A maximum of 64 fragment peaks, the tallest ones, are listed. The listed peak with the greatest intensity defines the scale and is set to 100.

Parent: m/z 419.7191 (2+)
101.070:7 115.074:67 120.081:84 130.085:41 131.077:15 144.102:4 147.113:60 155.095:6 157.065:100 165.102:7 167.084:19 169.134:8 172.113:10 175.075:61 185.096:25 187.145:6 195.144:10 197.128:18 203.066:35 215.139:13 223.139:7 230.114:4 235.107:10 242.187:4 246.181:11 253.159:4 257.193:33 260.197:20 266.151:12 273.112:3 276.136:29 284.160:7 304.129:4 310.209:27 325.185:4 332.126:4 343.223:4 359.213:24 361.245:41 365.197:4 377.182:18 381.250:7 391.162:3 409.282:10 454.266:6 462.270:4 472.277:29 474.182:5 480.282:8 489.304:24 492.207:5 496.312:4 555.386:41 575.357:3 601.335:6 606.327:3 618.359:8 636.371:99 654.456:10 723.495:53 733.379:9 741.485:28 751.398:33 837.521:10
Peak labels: 147.113 y1, 260.197 y2, 361.245 y3, 489.304 y4, 636.371 y5, 751.398 y6, 203.066 b2, 130.085 y1-NH3, 242.187 y2-H2O, 472.277 y4-NH3, 618.359 y5-H2O, 332.126 b3-H2O, 377.182 FQT internal, 391.162 DFQ internal, 492.207 DFQT internal, 101.070 Q immonium, 120.081 F immonium
Best candidate: SDFQTLK - firm
Precursor mass error: +0.5 ppm
Explained intensity: 40%
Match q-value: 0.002
Neutral mass: 837.424 Da
Peptide ends: one end was not made by the enzyme
Stretches of unproven order: none

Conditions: Proteins were proteolysed with trypsin.